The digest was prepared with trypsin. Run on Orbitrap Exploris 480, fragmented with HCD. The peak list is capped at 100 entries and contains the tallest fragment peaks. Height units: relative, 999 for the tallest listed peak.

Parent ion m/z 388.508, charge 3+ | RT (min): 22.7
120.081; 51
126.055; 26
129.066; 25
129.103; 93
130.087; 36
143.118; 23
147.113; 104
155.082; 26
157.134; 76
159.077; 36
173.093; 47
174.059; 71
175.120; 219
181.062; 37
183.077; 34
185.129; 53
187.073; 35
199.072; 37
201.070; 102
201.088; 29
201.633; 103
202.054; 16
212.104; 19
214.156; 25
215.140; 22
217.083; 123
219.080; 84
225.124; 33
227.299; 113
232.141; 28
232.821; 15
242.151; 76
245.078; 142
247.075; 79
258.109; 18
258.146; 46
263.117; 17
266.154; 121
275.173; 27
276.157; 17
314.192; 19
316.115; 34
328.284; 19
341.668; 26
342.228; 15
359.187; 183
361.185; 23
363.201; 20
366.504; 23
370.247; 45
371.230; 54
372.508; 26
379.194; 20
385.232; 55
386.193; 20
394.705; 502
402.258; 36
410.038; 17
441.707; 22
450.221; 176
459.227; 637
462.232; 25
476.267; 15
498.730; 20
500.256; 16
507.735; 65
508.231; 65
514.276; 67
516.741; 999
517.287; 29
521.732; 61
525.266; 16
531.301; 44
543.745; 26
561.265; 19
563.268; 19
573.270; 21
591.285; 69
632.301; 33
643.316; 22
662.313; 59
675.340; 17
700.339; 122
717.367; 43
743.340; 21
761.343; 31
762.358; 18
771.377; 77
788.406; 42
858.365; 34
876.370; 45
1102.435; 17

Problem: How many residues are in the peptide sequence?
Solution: A total of 10 residues.

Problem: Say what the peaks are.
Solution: 175.120 (y_1+) | 402.258 (y_3+) | 201.633 (y_3++) | 531.301 (y_4+) | 266.154 (y_4++) | 717.367 (y_6+) | 359.187 (y_6++) | 788.406 (y_7+) | 394.705 (y_7++) | 459.227 (y_8++) | 516.741 (y_9++) | 247.075 (b_2+) | 314.192 (y_2-NH3+) | 385.232 (y_3-NH3+) | 514.276 (y_4-NH3+) | 643.316 (y_5-NH3+) | 700.339 (y_6-NH3+) | 771.377 (y_7-NH3+) | 386.193 (y_7-NH3++) | 450.221 (y_8-H2O++) | 507.735 (y_9-H2O++) | 508.231 (y_9-NH3++) | 219.080 (a_2+) | 129.066 (int AG) | 159.077 (int GE-CO) | 173.093 (int EA-CO) | 183.077 (int EA-H2O) | 187.073 (int GE) | 201.088 (int EA) | 217.083 (int DE-CO) | 245.078 (int DE) | 258.109 (int EAG) | 316.115 (int DEA)

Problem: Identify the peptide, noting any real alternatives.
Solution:
- MDEAGEEARR	very strong

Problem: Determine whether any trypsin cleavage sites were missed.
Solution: 1 skipped, after R9.

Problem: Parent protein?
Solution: Late embryogenesis abundant protein At3g53040 (At3g53040, Q9LF88), residues 332 to 341; the same sequence is also encoded elsewhere (other genes: 3).

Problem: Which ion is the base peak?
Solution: The signal at m/z 516.741 is annotated y_9++: the last 9 residues (DEAGEEARR), charge 2+.

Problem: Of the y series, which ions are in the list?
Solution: y1, y3, y4, y6, y7, y8 and y9.